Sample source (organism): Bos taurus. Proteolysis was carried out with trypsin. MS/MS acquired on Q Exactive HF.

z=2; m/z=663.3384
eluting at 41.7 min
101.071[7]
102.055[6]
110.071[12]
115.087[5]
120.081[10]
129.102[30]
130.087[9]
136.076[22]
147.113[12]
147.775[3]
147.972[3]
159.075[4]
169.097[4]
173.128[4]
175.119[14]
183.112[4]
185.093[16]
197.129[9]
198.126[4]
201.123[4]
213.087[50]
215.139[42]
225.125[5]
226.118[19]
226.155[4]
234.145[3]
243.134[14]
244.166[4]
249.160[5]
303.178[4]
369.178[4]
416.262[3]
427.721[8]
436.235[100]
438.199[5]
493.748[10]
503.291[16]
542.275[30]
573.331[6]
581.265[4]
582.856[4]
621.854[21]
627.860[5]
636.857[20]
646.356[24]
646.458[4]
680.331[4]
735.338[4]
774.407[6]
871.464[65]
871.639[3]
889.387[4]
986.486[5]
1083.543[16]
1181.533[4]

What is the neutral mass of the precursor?
Taking the proton mass 1.00728 off the m/z and then multiplying by 2 gives 1324.662 Da.

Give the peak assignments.
* 101.07 = Q immonium
* 102.06 = a1
* 173.13 = internal SI-CO
* 175.12 = y1
* 183.11 = internal SI-H2O
* 185.09 = internal PD-CO
* 198.13 = internal PQ-CO
* 201.12 = internal SI
* 213.09 = internal PD
* 215.14 = a2
* 225.13 = b2-H2O
* 226.12 = internal PQ
* 243.13 = b2
* 303.18 = y2
* 369.18 = internal PQE(+14.02)
* 416.26 = y3
* 427.72 = y7-NH3²⁺
* 436.24 = y7²⁺
* 438.20 = internal PDPQ
* 493.75 = y8²⁺
* 503.29 = y4
* 542.28 = y9²⁺
* 646.36 = y5
* 680.33 = b6
* 774.41 = y6
* 871.46 = y7
* 986.49 = y8
* 1083.54 = y9

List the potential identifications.
ELPDPQE(+14.02)SIQR
Confidence: 0.90

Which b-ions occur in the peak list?
b2 and b6.

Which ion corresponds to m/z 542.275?
The peak at m/z 542.275 belongs to y9²⁺, i.e. the last 9 residues (PDPQESIQR), charge 2+.

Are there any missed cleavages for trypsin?
The peptide contains none.